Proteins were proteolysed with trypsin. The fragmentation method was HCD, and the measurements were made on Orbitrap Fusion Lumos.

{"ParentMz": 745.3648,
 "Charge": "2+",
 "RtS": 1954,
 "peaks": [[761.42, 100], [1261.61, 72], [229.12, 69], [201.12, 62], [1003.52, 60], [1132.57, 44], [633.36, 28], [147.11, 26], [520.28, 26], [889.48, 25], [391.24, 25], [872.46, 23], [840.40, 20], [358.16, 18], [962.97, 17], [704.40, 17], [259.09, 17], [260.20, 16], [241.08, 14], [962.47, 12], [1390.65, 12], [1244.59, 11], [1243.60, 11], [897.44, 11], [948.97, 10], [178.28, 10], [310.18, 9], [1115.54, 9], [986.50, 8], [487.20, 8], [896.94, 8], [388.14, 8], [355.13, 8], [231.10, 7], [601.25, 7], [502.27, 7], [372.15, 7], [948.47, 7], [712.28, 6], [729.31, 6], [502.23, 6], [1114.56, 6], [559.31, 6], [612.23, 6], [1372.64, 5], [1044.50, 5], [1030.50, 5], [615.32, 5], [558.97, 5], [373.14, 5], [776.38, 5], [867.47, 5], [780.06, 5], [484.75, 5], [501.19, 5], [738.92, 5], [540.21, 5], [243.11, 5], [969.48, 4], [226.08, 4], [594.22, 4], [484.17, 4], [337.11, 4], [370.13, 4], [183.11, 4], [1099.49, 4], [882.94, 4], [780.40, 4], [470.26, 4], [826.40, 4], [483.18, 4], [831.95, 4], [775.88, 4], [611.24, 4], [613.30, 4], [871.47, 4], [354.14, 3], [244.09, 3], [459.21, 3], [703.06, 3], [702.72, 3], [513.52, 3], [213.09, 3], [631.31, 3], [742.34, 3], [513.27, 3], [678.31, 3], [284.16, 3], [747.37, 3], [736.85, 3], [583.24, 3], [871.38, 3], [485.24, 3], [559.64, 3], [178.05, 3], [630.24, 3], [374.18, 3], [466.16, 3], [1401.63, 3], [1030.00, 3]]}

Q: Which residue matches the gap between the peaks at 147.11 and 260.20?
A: The step is 113.09; leucine or isoleucine (L/I) has residue mass 113.08 and matches it.

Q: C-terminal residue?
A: The residue is lysine (K).

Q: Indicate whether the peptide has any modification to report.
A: No modifications to list.

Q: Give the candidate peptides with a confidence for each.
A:
* VEEENQGALEMIK (prob. 99%)

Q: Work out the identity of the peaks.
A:
| m/z | ion |
|---|---|
| 147.11 | y(1) |
| 260.20 | y(2) |
| 391.24 | y(3) |
| 520.28 | y(4) |
| 633.36 | y(5) |
| 704.40 | y(6) |
| 761.42 | y(7) |
| 889.48 | y(8) |
| 1003.52 | y(9) |
| 502.27 | y(9)++ |
| 1132.57 | y(10) |
| 1261.61 | y(11) |
| 631.31 | y(11)++ |
| 1390.65 | y(12) |
| 229.12 | b(2) |
| 358.16 | b(3) |
| 487.20 | b(4) |
| 601.25 | b(5) |
| 729.31 | b(6) |
| 1099.49 | b(10) |
| 871.47 | y(8)-H2O |
| 872.46 | y(8)-NH3 |
| 986.50 | y(9)-NH3 |
| 1114.56 | y(10)-H2O |
| 1115.54 | y(10)-NH3 |
| 1243.60 | y(11)-H2O |
| 1244.59 | y(11)-NH3 |
| 1372.64 | y(12)-H2O |
| 583.24 | b(5)-H2O |
| 712.28 | b(6)-NH3 |
| 201.12 | a(2) |
| 459.21 | a(4) |
| 736.85 | p-NH3++ |
| 226.08 | int. EN-H2O |
| 231.10 | int. EE-CO |
| 241.08 | int. EE-H2O |
| 243.11 | int. NQ |
| 244.09 | int. EN |
| 259.09 | int. EE |
| 354.14 | int. ENQ-H2O |
| 355.13 | int. EEN-H2O |
| 370.13 | int. EEE-H2O |
| 372.15 | int. ENQ |
| 373.14 | int. EEN |
| 374.18 | int. LEM |
| 388.14 | int. EEE |
| 501.19 | int. EENQ |

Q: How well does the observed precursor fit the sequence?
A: The theoretical m/z is 745.3638, which gives an error of +1.4 ppm.

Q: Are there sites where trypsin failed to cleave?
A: The peptide contains none.

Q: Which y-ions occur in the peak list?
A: y1, y2, y3, y4, y5, y6, y7, y8, y9, y10, y11 and y12.